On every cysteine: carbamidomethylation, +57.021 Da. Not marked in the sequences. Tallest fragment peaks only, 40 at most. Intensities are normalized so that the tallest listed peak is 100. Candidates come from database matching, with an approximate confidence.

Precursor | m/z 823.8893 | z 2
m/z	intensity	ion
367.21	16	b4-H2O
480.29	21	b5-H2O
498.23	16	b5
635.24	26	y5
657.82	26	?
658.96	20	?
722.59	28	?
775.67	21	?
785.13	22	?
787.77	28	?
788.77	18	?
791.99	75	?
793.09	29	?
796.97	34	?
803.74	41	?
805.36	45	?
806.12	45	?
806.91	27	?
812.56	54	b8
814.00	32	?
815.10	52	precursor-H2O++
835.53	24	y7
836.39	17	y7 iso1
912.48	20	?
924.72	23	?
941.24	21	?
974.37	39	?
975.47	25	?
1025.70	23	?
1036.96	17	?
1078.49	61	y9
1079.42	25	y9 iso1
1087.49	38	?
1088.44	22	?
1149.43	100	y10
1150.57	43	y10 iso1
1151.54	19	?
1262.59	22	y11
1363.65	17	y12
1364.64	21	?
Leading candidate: SPVTIADQEAEEAMR
Match probability: 0.99
Could also be: none close
Mods: none; Monoisotopic mass: 1645.7618 Da; Precursor mass error: +1.4 ppm; Backbone bonds with an ion: 6 of 14; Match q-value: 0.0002; Protein's organism: Ceratopteris richardii; Precursor neutral mass: 1645.764 Da; Residues the ladder does not order: S1-V3, D7-Q8, E9-A10, E11-R15

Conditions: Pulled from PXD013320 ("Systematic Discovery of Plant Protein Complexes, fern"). Sample organism: Ceratopteris richardii. Conditions of this sample: run type: fraction series; material: frond extract; extract: native extract, size exclusion chromatography. The digest was prepared with trypsin. The spectra were recorded on Orbitrap Fusion. Low-resolution MS/MS; allow 0.5 m/z on fragment masses.